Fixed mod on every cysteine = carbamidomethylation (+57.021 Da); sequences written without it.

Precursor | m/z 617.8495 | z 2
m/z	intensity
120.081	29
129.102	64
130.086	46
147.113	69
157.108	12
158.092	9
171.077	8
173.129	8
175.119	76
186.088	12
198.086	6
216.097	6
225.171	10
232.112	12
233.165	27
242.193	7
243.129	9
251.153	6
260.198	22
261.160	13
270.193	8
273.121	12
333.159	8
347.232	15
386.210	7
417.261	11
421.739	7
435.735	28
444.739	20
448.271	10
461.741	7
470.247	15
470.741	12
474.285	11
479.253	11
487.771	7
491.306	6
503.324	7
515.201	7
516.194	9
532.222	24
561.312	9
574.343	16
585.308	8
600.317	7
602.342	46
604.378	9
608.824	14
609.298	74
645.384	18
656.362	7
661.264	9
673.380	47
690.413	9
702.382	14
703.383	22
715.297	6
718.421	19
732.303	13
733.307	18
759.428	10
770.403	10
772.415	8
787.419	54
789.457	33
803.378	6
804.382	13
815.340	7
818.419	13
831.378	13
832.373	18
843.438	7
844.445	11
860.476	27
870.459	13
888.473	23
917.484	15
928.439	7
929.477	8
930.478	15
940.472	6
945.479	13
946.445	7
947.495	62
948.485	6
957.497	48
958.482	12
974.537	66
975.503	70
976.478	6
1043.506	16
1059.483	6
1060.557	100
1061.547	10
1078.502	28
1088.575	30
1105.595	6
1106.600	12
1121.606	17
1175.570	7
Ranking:
#1 RIFGQANTSLK, 99%
PTMs: none; Chemical formula: C54H91N17O16; Mass error: +1.2 ppm; Protein match: Long-chain-fatty-acid--CoA ligase 1 (Acsl1, P41216); Location: 377-387; Organism: Mus musculus
Fragment assignments:
120.08	imm(F)
129.10	y1-H2O+
130.09	y1-NH3+
147.11	y1+
242.19	a2+
260.20	y2+
270.19	b2+
333.16	internal FGQ
347.23	y3+
417.26	b3+
435.74	b8-H2O++
444.74	b8++
448.27	y4+
474.29	b4+
479.25	b9-H2O++
574.34	a5+
585.31	b5-NH3+
602.34	b5+
645.38	a6+
656.36	b6-NH3+
673.38	b6+
759.43	a7+
770.40	b7-NH3+
787.42	b7+
860.48	a8+
870.46	b8-H2O+
888.47	b8+
947.50	y9-H2O+
948.49	y9-NH3+
957.50	b9-H2O+
958.48	b9-NH3+
975.50	b9+
1061.55	y10-NH3+
1088.58	b10+

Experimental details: The biological source of the sample is Mus musculus. Recorded for this sample: material: liver; extract: carbamyl-lysine peptide immunoenrichment. Cleaved with trypsin. Instrument and fragmentation method: Orbitrap Fusion Lumos, HCD.